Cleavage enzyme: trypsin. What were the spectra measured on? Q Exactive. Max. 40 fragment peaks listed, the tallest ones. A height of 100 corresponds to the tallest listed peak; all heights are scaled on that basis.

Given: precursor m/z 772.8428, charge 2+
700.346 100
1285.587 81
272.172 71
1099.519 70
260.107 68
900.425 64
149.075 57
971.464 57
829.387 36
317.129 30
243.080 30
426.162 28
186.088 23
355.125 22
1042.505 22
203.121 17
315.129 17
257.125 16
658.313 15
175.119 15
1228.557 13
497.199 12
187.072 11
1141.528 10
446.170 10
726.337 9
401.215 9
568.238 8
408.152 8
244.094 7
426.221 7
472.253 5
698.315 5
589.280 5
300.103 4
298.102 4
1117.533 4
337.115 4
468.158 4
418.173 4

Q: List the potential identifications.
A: MQGEGAAAEPMAEPR
Chance of being right: 99%

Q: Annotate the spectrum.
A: y(1) (175.119) | int. QG (186.088) | int. GE (187.072) | b(2)-NH3 (243.080) | int. GEG (244.094) | b(2) (260.107) | y(2) (272.172) | b(3)-NH3 (300.103) | int. QGE (315.129) | b(3) (317.129) | y(3) (401.215) | a(4) (418.173) | b(4) (446.170) | y(4) (472.253) | y(14)-H2O++ (698.315) | y(6) (700.346) | y(7) (829.387) | y(8) (900.425) | y(9) (971.464) | y(10) (1042.505) | y(11) (1099.519) | y(12) (1228.557) | y(13) (1285.587)

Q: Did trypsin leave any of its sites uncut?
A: The peptide contains none.